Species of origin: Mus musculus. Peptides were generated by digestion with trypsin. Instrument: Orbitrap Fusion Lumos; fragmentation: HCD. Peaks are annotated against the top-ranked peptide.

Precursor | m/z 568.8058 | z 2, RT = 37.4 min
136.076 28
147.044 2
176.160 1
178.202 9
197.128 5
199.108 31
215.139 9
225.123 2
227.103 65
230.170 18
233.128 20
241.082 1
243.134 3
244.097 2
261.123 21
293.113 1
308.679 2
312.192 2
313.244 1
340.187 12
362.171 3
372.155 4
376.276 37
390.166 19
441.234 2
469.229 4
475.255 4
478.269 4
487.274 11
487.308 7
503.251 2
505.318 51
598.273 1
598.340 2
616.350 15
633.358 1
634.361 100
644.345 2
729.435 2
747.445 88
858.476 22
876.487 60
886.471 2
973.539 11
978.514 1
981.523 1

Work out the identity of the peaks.
376.276 y1 +K(tmt) | 505.318 y2 +E | 634.361 y3 +E | 747.445 y4 +I | 876.487 y5 +E | 973.539 y6 +P | 487.274 y6 2+ | 261.123 b2 +YP | 390.166 b3 +E | 503.251 b4 +I | 487.308 y2-H2O | 616.350 y3-H2O | 729.435 y4-H2O | 858.476 y5-H2O | 478.269 y6-H2O 2+ | 372.155 b3-H2O | 233.128 a2 | 362.171 a3 | 475.255 a4 | 199.108 PE-CO internal | 215.139 EI-CO internal | 225.123 EI-H2O internal | 227.103 PE internal | 243.134 EI internal | 340.187 PEI internal | 469.229 PEIE internal | 598.273 PEIEE internal | 136.076 imm Y | 230.170 cleaved tag

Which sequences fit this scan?
YPEIEEK(tmt), probability 0.99

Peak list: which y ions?
y1, y2, y3, y4, y5 and y6.

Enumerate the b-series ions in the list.
b2, b3 and b4.

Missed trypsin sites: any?
No site was missed.